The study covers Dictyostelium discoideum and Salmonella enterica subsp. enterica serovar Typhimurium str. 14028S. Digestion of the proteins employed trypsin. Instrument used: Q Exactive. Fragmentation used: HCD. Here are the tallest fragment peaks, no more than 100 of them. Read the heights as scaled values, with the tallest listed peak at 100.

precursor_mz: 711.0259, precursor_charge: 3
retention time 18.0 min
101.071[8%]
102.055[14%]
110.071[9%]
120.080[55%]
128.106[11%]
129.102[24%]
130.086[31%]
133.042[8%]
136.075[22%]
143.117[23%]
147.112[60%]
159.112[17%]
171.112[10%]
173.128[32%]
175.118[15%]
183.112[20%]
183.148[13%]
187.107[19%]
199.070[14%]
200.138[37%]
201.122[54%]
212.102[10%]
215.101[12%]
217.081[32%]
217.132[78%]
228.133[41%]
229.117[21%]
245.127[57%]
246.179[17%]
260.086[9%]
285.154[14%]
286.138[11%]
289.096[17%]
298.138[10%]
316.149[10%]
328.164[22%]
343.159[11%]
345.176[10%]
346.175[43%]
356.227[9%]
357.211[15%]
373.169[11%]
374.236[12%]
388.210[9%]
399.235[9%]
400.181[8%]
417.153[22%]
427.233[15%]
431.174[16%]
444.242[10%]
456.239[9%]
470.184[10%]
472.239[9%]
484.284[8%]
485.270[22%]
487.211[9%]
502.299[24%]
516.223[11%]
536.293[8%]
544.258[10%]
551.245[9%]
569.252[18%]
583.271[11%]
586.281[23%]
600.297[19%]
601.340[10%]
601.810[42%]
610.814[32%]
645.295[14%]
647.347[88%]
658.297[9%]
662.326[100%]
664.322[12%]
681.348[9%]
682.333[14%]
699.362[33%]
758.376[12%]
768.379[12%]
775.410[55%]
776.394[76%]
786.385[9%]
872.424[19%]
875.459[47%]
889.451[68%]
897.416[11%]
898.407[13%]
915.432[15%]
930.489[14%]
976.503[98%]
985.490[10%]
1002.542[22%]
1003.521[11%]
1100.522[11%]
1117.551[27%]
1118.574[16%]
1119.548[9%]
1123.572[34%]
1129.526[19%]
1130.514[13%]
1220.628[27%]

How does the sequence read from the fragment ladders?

The precursor at m/z 711.0259, charge 3+, has a neutral mass of 2130.056 Da.

Starting from water plus a proton (19.018), the y series reads from the C-terminus:
y1 147.112: +128.094 = K
y2 246.179: +99.067 = V
y3 374.236: +128.057 = Q
y4 502.299: +128.063 = Q
y5 662.326: +160.027 = C(+57.02)
y6 775.410: +113.084 = L/I
y7 889.451: +114.041 = N
y8 1002.542: +113.091 = L/I
y9 1117.551: +115.009 = D
MH+ minus the last y ion: 1013.51 = a gap, not read here

b ladder as read from the N-terminus, with a proton (1.007) as the base:
b2 187.107: +186.100 = a gap that may be S + V (this step gives no order)
b? 472.239: +285.132 = a gap that may be E + R, or V + W (this step gives no order)
b? 586.281: +114.042 = N
b? 699.362: +113.081 = L/I
b? 786.385: +87.023 = S
b? 915.432: +129.047 = E
b? 1129.526: +214.094 = a gap that may be D + V (this step gives no order)

The complement of y 1117.551 lies 99.09 from b 915.432: V

Partial sequence: [186.100 Da][285.132 Da]NLSEVDLNLC[Carbamidomethyl]QQVK. I and L are not distinguished.

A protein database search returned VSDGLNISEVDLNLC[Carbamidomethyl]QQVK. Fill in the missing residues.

VS weighs 186.100, for the gap of 186.100.
DGL weighs 285.132, for the gap of 285.132.
Total: 2130.063 Da calculated, 2130.056 Da from the precursor.

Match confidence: 99%
Matched peaks:
| m/z | ion |
|---|---|
| 101.071 | Imm-Q |
| 102.055 | Imm-E |
| 129.102 | y1-H2O+ |
| 130.086 | y1-NH3+ |
| 133.042 | Imm-C(cam) |
| 147.112 | y1+ |
| 159.112 | a2+ |
| 187.107 | b2+ |
| 246.179 | y2+ |
| 260.086 | internal SDG |
| 285.154 | internal GLN |
| 286.138 | internal DGL |
| 298.138 | internal SEV-H2O |
| 316.149 | internal SEV |
| 343.159 | internal DLN |
| 356.227 | y3-H2O+ |
| 357.211 | y3-NH3+ |
| 373.169 | internal SDGL |
| 374.236 | y3+ |
| 388.210 | y6++ |
| 400.181 | internal DGLN |
| 417.153 | internal C[Carbamidomethyl]QQ |
| 431.174 | internal SEVD |
| 444.242 | a5+ |
| 472.239 | b5+ |
| 484.284 | y4-H2O+ |
| 485.270 | y4-NH3+ |
| 502.299 | y4+ |
| 516.223 | internal NLC[Carbamidomethyl]Q |
| 569.252 | b6-NH3+ |
| 586.281 | b6+ |
| 600.297 | y10-NH3++ |
| 645.295 | y5-NH3+ |
| 662.326 | y5+ |
| 664.322 | y11-H2O++ |
| 681.348 | b7-H2O+ |
| 682.333 | b7-NH3+ |
| 699.362 | b7+ |
| 758.376 | y6-NH3+ |
| 768.379 | b8-H2O+ |
| 775.410 | y6+ |
| 786.385 | b8+ |
| 872.424 | y7-NH3+ |
| 889.451 | y7+ |
| 897.416 | b9-H2O+ |
| 898.407 | b9-NH3+ |
| 915.432 | b9+ |
| 985.490 | y8-NH3+ |
| 1002.542 | y8+ |
| 1100.522 | y9-NH3+ |
| 1117.551 | y9+ |
| 1129.526 | b11+ |